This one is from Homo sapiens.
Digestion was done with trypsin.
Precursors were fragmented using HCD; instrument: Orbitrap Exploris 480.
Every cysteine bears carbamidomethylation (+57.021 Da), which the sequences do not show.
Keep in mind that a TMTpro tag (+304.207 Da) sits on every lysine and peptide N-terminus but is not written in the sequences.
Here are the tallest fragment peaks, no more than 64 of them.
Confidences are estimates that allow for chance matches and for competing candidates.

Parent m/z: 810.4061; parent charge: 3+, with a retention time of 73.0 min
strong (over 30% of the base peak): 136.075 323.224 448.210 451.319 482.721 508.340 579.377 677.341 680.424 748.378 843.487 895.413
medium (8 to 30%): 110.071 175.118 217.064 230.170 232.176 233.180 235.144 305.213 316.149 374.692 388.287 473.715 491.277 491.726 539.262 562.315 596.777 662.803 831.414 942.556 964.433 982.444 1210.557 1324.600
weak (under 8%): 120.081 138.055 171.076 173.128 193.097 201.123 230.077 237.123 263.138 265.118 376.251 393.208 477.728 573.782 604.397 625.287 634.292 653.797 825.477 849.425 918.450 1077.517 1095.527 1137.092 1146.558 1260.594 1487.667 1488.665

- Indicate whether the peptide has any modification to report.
  Yes, this peptide carries oxidation on M6.

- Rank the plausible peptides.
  {"GEADAM[Oxidation]SLDGGYVYTAGK": "99%"}

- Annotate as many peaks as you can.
  imm Y 136.075 | internal-SL-CO 173.128 | internal-SL 201.123 | internal-DGG 230.077 | internal-YV-CO 235.144 | internal-YT-CO 237.123 | internal-YV 263.138 | internal-YT 265.118 | whole tag 305.213 | internal-SLD 316.149 | y1+ 451.319 | b2+ 491.277 | y2+ 508.340 | b3+ 562.315 | y3+ 579.377 | b4+ 677.341 | y4+ 680.424 | b5+ 748.378 | y5-H2O+ 825.477 | b6-CH4SO+ 831.414 | y5+ 843.487 | b6+ 895.413 | b7-CH4SO+ 918.450 | y6+ 942.556 | b7-H2O+ 964.433 | b7+ 982.444 | b8-H2O+ 1077.517 | b8+ 1095.527 | b9-CH4SO+ 1146.558 | b9+ 1210.557 | b11-CH4SO+ 1260.594 | b11+ 1324.600 | b12+ 1487.667 | b12+ isotope 1488.665

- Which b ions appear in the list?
  b2, b3, b4, b5, b6, b7, b8, b9, b11 and b12.

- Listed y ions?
  y1, y2, y3, y4, y5 and y6.